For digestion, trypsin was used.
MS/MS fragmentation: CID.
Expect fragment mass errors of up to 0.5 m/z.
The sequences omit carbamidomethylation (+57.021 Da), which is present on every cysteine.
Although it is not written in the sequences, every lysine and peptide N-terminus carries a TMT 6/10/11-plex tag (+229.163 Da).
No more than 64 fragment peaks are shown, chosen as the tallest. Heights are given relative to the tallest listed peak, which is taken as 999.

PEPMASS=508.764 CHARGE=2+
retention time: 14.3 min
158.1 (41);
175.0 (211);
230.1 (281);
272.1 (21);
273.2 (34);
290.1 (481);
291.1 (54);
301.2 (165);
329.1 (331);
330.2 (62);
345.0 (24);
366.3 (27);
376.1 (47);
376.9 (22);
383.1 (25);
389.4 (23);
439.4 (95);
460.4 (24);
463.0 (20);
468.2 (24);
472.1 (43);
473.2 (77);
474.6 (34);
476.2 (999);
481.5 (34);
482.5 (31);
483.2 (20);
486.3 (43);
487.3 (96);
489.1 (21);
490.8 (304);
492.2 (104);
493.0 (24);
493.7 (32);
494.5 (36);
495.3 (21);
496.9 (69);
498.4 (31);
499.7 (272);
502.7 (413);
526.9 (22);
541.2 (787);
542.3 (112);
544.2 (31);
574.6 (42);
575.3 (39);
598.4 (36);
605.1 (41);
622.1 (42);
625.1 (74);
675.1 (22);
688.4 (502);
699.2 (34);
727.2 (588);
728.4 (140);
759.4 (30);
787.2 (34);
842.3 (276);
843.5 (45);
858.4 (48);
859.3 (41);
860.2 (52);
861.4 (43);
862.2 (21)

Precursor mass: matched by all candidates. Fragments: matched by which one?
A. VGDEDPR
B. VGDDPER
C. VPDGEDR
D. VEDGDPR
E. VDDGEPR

Option C: VPDGEDR. A count of matched b and y ions gives 6 for A, 5 for B, 10 for C, 6 for D and 6 for E.

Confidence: 90%
Interpreted peaks: 158.1 = y1-NH3+, 175.0 = y1+, 272.1 = y2-H2O+, 290.1 = y2+, 301.2 = a1+, 329.1 = b1+, 476.2 = y4+, 499.7 = parent-H2O++, 541.2 = b3+, 542.3 = b3+ iso1, 688.4 = y6+, 727.2 = b5+, 728.4 = b5+ iso1, 842.3 = b6+, 843.5 = b6+ iso1